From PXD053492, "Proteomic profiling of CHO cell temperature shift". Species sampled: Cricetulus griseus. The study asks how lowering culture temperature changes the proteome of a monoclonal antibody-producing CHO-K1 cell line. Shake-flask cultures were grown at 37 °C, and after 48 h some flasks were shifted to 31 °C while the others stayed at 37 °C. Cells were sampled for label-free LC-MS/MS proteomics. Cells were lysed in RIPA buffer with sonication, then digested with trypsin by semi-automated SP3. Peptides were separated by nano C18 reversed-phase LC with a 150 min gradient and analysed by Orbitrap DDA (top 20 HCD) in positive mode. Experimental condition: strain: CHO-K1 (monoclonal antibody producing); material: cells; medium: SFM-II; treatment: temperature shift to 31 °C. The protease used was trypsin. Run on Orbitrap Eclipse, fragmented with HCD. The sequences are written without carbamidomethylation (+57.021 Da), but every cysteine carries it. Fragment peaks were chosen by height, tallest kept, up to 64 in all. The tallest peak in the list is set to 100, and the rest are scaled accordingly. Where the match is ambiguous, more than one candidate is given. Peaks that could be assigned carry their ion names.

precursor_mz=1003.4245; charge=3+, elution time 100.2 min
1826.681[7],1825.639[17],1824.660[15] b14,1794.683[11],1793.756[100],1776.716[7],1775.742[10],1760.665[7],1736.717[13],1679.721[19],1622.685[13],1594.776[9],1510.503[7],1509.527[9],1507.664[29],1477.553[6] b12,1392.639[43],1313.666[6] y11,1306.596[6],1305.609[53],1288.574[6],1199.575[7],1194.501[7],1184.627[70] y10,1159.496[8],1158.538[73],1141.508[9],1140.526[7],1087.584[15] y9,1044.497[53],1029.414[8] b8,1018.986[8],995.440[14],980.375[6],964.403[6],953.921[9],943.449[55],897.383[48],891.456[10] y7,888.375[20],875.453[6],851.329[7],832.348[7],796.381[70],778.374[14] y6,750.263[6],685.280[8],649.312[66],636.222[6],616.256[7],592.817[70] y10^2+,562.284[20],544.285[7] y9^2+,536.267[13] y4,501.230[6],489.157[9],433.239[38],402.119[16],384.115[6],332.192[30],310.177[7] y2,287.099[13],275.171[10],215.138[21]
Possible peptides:
* KPEDWDEEM(+15.99)DGEW(+31.99)EPPVIQNPEYK (prob. 0.30)
* KPEDW(+31.99)DEEM(+15.99)DGEWEPPVIQNPEYK (prob. 0.05)
* anything else (prob. 0.65)
Same sequence; the site is what is uncertain.